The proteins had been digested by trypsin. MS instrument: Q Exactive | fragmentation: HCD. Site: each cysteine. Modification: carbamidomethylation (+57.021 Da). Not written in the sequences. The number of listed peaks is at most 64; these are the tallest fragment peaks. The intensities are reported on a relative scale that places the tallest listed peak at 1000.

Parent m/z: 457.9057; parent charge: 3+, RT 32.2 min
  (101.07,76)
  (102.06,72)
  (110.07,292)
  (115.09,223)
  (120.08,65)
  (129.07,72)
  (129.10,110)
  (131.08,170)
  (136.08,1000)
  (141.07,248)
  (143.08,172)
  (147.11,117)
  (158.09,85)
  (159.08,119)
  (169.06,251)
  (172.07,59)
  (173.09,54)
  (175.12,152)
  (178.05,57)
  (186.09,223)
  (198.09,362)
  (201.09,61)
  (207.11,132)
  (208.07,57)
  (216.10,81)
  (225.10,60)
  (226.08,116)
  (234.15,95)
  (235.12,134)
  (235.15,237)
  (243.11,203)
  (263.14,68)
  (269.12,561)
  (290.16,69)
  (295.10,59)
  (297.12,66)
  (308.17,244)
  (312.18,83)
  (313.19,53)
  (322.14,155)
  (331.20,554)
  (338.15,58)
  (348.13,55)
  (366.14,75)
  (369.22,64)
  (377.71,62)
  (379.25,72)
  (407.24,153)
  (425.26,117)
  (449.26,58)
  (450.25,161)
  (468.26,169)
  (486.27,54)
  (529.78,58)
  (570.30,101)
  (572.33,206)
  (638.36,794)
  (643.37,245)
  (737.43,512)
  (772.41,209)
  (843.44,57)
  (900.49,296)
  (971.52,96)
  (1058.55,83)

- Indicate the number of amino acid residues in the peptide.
  14 residues in total.

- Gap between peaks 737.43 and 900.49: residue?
  Spacing 163.06 -> tyrosine (Y), residue mass 163.06.

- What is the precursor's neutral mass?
  1370.695 Da, obtained as 3 × (m/z − 1.00728).

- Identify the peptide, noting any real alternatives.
  ANGASAYVGIHPSK 99%

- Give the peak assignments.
  y1+ 147.11, y2+ 234.15, y3+ 331.20, y4+ 468.26, y6+ 638.36, y7+ 737.43, y7++ 369.22, y8+ 900.49, y9+ 971.52, y9++ 486.27, y10+ 1058.55, y10++ 529.78, b2+ 186.09, b3+ 243.11, y1-H2O+ 129.10, y3-H2O+ 313.19, y4-H2O+ 450.25, b2-NH3+ 169.06, b3-H2O+ 225.10, b3-NH3+ 226.08, b4-NH3+ 297.12, a2+ 158.09, internal-GA-CO 101.07, internal-GA 129.07, internal-AS-CO 131.08, internal-AS-H2O 141.07, internal-AS 159.08, internal-NG 172.07, internal-GAS-H2O 198.09, internal-GAS 216.10, internal-HP 235.12, internal-YV-CO 235.15, internal-YV 263.14, internal-GIH 308.17, internal-SAY 322.14, internal-VGIH 407.24, imm(H) 110.07, imm(Y) 136.08